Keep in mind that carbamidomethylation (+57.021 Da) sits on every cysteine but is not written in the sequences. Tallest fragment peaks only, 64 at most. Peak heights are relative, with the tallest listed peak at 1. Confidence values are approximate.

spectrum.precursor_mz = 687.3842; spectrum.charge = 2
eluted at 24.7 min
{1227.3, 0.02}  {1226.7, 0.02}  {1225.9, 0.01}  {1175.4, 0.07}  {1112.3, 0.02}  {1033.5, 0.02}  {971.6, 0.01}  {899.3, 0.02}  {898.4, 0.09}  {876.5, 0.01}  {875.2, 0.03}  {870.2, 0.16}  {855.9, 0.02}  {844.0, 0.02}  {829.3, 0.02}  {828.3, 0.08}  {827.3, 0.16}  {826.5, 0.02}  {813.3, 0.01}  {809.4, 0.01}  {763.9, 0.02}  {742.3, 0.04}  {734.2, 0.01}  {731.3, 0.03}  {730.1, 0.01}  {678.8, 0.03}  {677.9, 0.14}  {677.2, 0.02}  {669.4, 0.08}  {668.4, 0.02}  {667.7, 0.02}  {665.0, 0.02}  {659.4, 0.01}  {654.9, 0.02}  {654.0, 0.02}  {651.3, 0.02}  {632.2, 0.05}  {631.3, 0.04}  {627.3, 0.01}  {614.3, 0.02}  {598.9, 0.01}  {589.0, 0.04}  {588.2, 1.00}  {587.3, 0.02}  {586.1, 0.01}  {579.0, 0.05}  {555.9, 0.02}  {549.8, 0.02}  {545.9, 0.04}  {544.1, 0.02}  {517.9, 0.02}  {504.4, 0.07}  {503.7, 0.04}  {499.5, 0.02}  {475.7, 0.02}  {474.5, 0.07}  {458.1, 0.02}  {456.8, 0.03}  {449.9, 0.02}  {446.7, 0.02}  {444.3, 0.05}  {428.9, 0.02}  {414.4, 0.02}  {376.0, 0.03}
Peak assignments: 504.4 -> y4; 632.2 -> y5; 731.3 -> y6; 1175.4 -> y10; 588.2 -> y10^2; 742.3 -> b7; 870.2 -> b8; 827.3 -> y7-NH3; 677.9 -> precursor-H2O^2; 828.3 -> y7-NH3 M+1
Putative IDs:
* VVPSM[Oxidation]IVQPM[Oxidation]IK - very likely, 90%
Mods: oxidation on M5 and oxidation on M10; Chemical formula: C61H108N14O17S2; Monoisotopic mass: 1372.7458 Da; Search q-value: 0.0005; Observed mass: 1372.754 Da

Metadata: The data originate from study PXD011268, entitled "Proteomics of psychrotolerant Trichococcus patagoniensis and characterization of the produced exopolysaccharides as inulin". Sample from Trichococcus patagoniensis. Sample details: strain: DSM 18806T; material: cells; treatment: growth at 0 °C; extract: French press lysate, in-gel tryptic digest; fraction: gel slice c. The proteins were cleaved with trypsin. Spectra from LTQ Orbitrap, fragmentation method CID. Fragment masses are of low resolution, good to about 0.5 m/z.